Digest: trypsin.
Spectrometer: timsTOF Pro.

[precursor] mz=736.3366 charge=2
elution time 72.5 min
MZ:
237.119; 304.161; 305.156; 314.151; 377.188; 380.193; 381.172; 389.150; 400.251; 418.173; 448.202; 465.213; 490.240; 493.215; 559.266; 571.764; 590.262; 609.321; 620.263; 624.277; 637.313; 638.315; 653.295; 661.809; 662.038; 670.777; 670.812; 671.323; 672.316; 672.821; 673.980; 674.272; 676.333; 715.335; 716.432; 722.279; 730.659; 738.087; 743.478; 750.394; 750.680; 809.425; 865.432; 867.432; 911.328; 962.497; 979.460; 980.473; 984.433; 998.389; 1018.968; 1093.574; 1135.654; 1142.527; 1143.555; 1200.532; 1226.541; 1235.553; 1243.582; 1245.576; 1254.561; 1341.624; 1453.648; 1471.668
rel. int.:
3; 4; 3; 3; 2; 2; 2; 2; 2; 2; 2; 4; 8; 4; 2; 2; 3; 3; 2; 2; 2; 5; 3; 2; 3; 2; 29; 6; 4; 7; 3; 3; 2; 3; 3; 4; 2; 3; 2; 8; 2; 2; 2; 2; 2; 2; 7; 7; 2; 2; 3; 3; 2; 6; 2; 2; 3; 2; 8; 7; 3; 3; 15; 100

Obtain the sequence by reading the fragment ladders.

The neutral mass is 1470.659 Da for the 2+ precursor at m/z 736.3366.

The y series goes from the C-terminus, and its starting value is water plus a proton (19.018):
y2 304.161: +285.143 = a gap that could be E + R, or V + W
y3 490.240: +186.079 = W
y4 637.313: +147.073 = F
y5 750.394: +113.081 = L/I
y6 865.432: +115.038 = D
y7 979.460: +114.028 = N
y8 1142.527: +163.067 = Y
y9 1243.582: +101.055 = T
MH+ minus the last y ion: 228.08 = a gap that could be M + P, or N + N

b-ion ladder, read starting at the N-terminus, from a single proton (1.007):
b? 493.215: +492.208 = a gap, not read here
b? 722.279: +229.064 = a gap that could be D + N

Combined: [gap 228.08]TYNDLFW[gap 285.143]. These steps give only the mass of each gap. I and L are not distinguished.

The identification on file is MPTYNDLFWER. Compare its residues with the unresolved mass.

MP accounts for the 228.08 gap (calc. 228.093).
ER accounts for the 285.143 gap (calc. 285.144).
Peptide mass: 1470.660 Da (calculated).

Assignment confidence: near certain, 99%
Annotated peaks:
m/z 1471.668: p
m/z 670.812: y10++
m/z 490.240: y3
m/z 750.394: y5
m/z 1243.582: y9
m/z 979.460: y7
m/z 1142.527: y8
m/z 493.215: b4
m/z 722.279: b6
m/z 304.161: y2
m/z 465.213: a4
m/z 1226.541: y9-NH3
m/z 571.764: y8++
m/z 661.809: y10-H2O++
m/z 637.313: y4
m/z 865.432: y6